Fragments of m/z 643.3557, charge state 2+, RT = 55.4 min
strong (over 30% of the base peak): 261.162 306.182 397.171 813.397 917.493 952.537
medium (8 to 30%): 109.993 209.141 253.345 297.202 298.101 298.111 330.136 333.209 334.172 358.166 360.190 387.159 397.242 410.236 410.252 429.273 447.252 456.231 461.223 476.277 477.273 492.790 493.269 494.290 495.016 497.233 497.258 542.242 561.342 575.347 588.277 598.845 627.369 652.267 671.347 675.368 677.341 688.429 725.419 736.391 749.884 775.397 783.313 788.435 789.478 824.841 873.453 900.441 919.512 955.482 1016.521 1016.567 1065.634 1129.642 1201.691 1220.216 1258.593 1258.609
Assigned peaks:
476.28: y4
575.35: y5
688.43: y6
789.48: y7
952.54: y8
1065.63: y9
334.17: b2
497.23: b3
306.18: a2
477.27: YTLV internal
Top hit: [+57.0215]-YLYTLVITDK
Confidence: 0.85
Close rivals: other (0.15)
Modifications: carbamidomethylation on the N-terminus
Monoisotopic mass: 1284.6966 Da
Precursor error: +0.2 ppm
Backbone bonds with an ion: 6 of 9
Source protein: Large ribosomal subunit protein eL38 (RPL38, P63173)
Position in protein: 41-50

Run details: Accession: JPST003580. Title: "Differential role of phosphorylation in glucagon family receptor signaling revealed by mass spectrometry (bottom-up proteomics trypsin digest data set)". Organism: Homo sapiens. Conditions of this sample: strain: FreeStyle 293-F; material: cells; treatment: glucagon (1-29); dose: 1 µM; time: 10 min. Digestion protease: trypsin.